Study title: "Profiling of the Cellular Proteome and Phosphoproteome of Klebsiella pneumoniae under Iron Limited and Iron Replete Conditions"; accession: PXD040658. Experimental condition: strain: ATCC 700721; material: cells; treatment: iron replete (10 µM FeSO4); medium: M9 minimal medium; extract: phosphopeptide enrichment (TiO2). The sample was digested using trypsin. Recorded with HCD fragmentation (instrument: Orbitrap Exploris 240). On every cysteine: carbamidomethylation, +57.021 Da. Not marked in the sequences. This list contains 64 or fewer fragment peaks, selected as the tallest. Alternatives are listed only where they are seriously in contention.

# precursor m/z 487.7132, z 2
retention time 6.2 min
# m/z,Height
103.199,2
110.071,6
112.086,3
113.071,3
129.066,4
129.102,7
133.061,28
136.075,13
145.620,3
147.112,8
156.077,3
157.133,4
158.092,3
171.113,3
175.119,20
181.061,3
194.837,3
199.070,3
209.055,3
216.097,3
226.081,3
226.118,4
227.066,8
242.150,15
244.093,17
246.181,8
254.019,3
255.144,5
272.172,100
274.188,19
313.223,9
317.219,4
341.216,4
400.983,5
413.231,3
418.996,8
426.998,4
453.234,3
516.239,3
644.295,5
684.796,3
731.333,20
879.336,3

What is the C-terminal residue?
Arginine, i.e. R.

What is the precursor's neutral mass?
Result 973.412 Da; calc: (m/z − 1.00728) × 2.

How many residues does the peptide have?
It has 8 residues.

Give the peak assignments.
- 112.086: imm(R-NH3)
- 158.092: y1-NH3
- 175.119: y1
- 216.097: a2
- 226.081: b2-H2O
- 227.066: b2-NH3
- 244.093: b2
- 255.144: y2-NH3
- 272.172: y2
- 516.239: y4
- 644.295: y5
- 731.333: y6

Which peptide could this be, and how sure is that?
{"DQSQEDPR": 0.99}

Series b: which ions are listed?
b2.